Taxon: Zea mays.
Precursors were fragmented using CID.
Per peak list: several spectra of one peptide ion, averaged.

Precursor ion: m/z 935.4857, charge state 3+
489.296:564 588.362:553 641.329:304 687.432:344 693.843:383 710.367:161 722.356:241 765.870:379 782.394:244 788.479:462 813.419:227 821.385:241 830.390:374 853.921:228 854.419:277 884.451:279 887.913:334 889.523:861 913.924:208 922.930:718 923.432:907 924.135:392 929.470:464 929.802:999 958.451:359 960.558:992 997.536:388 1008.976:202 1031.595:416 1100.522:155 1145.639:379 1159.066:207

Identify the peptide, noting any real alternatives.
LNYHLATALTGSGSGSENAATTVVTLAGK
How sure: 0.99
Lower-ranked matches: none

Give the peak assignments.
489.296 y5, 588.362 y6, 641.329 b5, 687.432 y7, 693.843 b14^2, 722.356 b15^2, 765.870 b16^2, 788.479 y8, 813.419 b7, 821.385 b17-H2O^2, 830.390 b17^2, 853.921 y19^2, 854.419 y19^2 M+1, 884.451 b8, 889.523 y9, 913.924 b19-H2O^2, 922.930 b19^2, 923.432 b19^2 M+1, 929.470 precursor-H2O^3, 929.802 precursor-NH3^3, 958.451 b20^2, 960.558 y10, 997.536 b9, 1008.976 b21^2, 1031.595 y11, 1100.522 b23-NH3^2, 1145.639 y12

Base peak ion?
m/z 929.802 is identified as precursor-NH3^3, representing the whole peptide after loss of ammonia.

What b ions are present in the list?
b5, b7, b8, b9, b14, b15, b16, b17, b19, b20 and b21.

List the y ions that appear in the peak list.
y5, y6, y7, y8, y9, y10, y11, y12 and y19.